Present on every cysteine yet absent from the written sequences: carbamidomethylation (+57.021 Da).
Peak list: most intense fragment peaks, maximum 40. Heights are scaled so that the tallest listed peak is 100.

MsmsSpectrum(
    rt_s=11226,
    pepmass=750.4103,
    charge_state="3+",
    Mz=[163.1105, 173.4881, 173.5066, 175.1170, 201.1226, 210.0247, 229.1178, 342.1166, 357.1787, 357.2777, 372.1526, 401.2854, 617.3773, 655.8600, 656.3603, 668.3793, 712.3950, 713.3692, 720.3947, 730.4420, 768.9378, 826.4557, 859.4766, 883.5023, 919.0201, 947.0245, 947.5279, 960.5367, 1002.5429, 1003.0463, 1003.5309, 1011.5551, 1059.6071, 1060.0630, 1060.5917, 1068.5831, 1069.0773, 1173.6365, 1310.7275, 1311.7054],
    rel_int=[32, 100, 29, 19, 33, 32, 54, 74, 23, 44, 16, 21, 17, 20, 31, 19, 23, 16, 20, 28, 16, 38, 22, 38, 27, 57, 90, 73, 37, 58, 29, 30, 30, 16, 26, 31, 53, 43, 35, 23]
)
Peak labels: 175.12 = y1, 201.12 = a2, 229.12 = b2, 357.18 = b3, 372.15 = internal DQGA, 401.29 = y3, 655.86 = y11²⁺, 656.36 = y11²⁺ M+1, 712.40 = y12²⁺, 730.44 = y6, 768.94 = y13²⁺, 826.46 = y14²⁺, 859.48 = y7, 947.02 = y17²⁺, 947.53 = y17²⁺ M+1, 960.54 = y8, 1002.54 = y18-NH3²⁺, 1003.05 = y18-NH3²⁺ M+1, 1059.61 = y9, 1060.06 = y19-NH3²⁺, 1068.58 = y19²⁺, 1069.08 = y19²⁺ M+1, 1173.64 = y10, 1310.73 = y11
Putative IDs:
  IDQGAIDLLHNVTELTDLLR (almost certain)
Modified residues: none | Precursor mass error: +1.2 ppm | Explained intensity: 61% | Bonds covered: 14 of 19 | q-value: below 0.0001 | Organism: Mus musculus | Measured neutral mass: 2248.209 Da | Residues whose order the peaks leave open: G4-I6, L15-D17

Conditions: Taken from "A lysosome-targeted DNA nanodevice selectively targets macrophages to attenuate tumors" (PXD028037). Sample source (organism): Mus musculus. Enzyme: trypsin. The instrument in this experiment was Orbitrap Fusion Lumos; ions were fragmented by HCD.